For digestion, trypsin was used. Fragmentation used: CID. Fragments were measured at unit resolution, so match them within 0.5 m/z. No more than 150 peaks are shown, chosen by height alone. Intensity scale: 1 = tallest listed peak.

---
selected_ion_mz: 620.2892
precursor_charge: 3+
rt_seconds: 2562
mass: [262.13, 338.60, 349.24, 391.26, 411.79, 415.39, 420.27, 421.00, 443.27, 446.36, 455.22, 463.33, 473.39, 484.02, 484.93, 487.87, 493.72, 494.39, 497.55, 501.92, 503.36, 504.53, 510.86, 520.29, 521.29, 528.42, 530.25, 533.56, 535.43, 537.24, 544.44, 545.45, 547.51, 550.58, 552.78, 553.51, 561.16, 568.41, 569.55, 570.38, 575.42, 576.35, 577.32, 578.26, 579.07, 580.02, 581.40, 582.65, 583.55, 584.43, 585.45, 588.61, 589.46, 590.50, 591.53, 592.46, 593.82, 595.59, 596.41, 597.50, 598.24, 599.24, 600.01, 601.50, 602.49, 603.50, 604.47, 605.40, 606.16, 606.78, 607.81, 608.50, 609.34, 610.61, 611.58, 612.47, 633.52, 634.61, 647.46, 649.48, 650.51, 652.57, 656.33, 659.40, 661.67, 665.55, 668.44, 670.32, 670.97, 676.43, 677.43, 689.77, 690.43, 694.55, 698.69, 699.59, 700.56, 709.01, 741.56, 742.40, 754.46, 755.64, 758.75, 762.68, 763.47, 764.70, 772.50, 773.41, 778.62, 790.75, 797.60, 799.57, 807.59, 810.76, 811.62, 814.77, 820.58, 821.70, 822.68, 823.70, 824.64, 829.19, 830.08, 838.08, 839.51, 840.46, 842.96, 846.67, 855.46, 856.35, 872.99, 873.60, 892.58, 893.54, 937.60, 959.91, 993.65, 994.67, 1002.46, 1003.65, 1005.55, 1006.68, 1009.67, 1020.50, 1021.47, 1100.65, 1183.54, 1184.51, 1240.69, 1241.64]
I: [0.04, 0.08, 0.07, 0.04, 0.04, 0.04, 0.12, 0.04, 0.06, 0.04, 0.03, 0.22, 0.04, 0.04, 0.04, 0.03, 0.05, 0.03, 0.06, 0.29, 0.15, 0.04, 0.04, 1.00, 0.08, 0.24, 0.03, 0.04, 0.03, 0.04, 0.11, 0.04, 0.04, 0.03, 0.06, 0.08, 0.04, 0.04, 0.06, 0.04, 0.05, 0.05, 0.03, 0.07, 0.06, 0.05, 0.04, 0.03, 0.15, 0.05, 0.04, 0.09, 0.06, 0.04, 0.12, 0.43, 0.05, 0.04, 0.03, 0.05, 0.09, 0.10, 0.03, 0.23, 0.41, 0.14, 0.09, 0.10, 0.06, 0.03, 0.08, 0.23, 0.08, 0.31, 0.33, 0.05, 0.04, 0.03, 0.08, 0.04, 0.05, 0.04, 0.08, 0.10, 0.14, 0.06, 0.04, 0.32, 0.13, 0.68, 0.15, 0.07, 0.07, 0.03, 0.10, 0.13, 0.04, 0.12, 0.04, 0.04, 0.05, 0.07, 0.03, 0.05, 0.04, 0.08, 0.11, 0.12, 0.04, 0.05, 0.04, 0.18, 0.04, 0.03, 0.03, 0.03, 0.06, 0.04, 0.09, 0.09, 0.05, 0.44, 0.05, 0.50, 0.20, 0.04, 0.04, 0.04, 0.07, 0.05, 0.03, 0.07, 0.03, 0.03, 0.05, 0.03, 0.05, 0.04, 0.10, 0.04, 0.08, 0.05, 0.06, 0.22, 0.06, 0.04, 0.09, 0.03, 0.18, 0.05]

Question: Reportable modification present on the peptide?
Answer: Nope.

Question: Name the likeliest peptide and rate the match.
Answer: AIEESNGATFYGVGNSSR 0.99

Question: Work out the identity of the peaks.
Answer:
349.24	y3 +SSR
463.33	y4 +N
520.29	y5 +G
676.43	y7 +GV
839.51	y8 +Y
420.27	y8^2+
544.44	y10^2+ +TF
608.50	y12^2+ +GA
709.01	y14^2+ +SN
773.41	y15^2+ +E
838.08	y16^2+ +E
443.27	b4
530.25	b5 +S
772.50	b8 +NGA
1020.50	b10 +TF
1183.54	b11 +Y
592.46	b11^2+
1240.69	b12 +G
670.32	b13^2+ +V
799.57	b16^2+ +GNS
503.36	y5-17
659.40	y7-17
829.19	y16-18^2+
754.46	b8-18
501.92	b10-18^2+
583.55	b11-18^2+
504.53	y5-17 isotope
521.29	y5 isotope
677.43	y7 isotope
840.46	y8 isotope
1021.47	b10 isotope
1184.51	b11 isotope
1241.64	b12 isotope

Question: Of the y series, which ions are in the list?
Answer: y3, y4, y5, y7, y8, y10, y12, y14, y15 and y16.

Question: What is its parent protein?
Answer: ABC-type glycerol-3-phosphate transport system, substrate-binding protein (SAMN02745229_03482, A0A1M6DAI9, Butyrivibrio fibrisolvens), residues 82 to 99.

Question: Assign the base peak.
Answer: That's y5 at m/z 520.29, in other words the last 5 residues (GNSSR), charge 1+.